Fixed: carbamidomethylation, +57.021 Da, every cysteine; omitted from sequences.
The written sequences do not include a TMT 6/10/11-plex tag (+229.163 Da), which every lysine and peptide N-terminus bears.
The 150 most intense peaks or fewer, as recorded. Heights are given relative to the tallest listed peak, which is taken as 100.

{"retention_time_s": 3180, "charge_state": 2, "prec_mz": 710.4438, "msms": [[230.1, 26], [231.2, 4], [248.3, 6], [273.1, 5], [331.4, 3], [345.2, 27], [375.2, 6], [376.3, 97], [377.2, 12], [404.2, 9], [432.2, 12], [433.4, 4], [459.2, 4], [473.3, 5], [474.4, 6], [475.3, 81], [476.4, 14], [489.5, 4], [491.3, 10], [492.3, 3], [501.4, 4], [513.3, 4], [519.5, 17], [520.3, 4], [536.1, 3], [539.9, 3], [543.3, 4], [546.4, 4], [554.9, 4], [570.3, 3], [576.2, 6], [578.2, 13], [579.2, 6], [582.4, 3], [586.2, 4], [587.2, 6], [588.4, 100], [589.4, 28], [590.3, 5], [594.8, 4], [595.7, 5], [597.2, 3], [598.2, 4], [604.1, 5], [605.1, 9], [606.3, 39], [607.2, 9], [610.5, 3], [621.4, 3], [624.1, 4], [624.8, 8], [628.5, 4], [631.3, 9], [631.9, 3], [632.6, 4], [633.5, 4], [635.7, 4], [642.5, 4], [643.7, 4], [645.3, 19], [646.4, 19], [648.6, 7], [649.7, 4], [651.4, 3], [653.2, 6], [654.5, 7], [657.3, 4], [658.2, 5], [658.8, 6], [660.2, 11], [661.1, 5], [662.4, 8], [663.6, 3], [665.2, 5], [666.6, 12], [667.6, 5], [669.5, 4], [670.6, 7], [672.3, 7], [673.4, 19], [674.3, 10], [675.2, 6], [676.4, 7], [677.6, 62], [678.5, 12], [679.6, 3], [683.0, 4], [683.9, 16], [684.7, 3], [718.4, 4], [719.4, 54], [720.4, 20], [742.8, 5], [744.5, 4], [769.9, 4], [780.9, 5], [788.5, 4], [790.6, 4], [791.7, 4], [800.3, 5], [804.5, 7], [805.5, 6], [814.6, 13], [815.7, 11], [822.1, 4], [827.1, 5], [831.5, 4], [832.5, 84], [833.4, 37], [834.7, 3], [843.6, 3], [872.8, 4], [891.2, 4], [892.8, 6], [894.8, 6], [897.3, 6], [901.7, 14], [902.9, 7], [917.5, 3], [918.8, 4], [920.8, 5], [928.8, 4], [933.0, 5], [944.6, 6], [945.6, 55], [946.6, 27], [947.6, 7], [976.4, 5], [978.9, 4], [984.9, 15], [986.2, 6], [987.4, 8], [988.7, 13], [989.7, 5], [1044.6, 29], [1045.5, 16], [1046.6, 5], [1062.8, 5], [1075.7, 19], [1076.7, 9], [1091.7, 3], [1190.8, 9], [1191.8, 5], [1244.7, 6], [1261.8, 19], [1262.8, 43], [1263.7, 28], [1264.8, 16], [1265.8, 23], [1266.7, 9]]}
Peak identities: 376.3 [y1 +K]; 475.3 [y2 +V]; 588.4 [y3 +I]; 814.6 [y5 +LI]; 901.7 [y6 +S]; 988.7 [y7 +S]; 1075.7 [y8 +S]; 345.2 [b1 +D]; 432.2 [b2 +S]; 606.3 [b4 +SS]; 719.4 [b5 +L]; 832.5 [b6 +I]; 945.6 [b7 +I]; 1044.6 [b8 +V]; 404.2 [a2]; 491.3 [a3]; 377.2 [y1 13C]; 433.4 [b2 13C]; 476.4 [y2 13C]; 589.4 [y3 13C]; 607.2 [b4 13C]; 720.4 [b5 13C]; 833.4 [b6 13C]; 902.9 [y6 13C]; 946.6 [b7 13C]; 989.7 [y7 13C]; 1045.5 [b8 13C]; 1076.7 [y8 13C]
Candidates, best first:
* DSSSLIIVK	99%
Modifications: only the fixed ones; Molecular formula: C58[13C]8H116N12[15N]2O19; Explained intensity: 49%; Bonds covered: 8 of 8; Protein match: Damage-control phosphatase ARMT1-like metal-binding domain-containing protein (PCAL00307_LOCUS6745, A0A7S4E5W3); Location: 619-627

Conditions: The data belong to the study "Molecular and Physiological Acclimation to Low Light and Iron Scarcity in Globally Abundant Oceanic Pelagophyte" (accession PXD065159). Biological source: Pelagomonas calceolata. Recorded for this sample: strain: CCMP1756; material: cells; medium: Aquil synthetic seawater; mixed conditions: iron replete, deplete and resupply at high and low light, day and night, plus pooled reference; fraction: 3. The peptides result from digestion with trypsin. Measured on LTQ Orbitrap Velos (CID). Fragments were measured at unit resolution, so match them within 0.5 m/z.